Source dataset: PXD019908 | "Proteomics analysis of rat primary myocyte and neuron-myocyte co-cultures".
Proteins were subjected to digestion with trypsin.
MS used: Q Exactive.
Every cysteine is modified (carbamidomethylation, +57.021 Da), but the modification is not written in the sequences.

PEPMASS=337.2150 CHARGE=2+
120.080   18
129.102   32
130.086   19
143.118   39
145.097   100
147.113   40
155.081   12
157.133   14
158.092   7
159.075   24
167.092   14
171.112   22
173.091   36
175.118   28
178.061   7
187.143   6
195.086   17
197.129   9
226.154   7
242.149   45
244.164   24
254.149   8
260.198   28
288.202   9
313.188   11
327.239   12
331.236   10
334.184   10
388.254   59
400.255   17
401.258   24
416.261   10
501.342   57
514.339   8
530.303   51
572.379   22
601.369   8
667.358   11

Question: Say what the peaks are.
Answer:
y1 +K 147.113
y2 +L 260.198
y3 +A 331.236
y4 +G 388.254
y5 +I 501.342
y6 +A 572.379
b2 +TA 173.091
y1-H2O 129.102
y1-NH3 130.086
b2-H2O 155.081
a2 145.097
int IG-CO 143.118
int IG 171.112
int AIG 242.149
int AIGA 313.188

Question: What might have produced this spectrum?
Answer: TAIGALK
Conf.: 99%

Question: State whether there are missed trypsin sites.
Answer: No, none.

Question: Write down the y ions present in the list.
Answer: y1, y2, y3, y4, y5 and y6.

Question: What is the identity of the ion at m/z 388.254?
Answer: The signal at m/z 388.254 is annotated y4: the last 4 residues (GALK), charge 1+.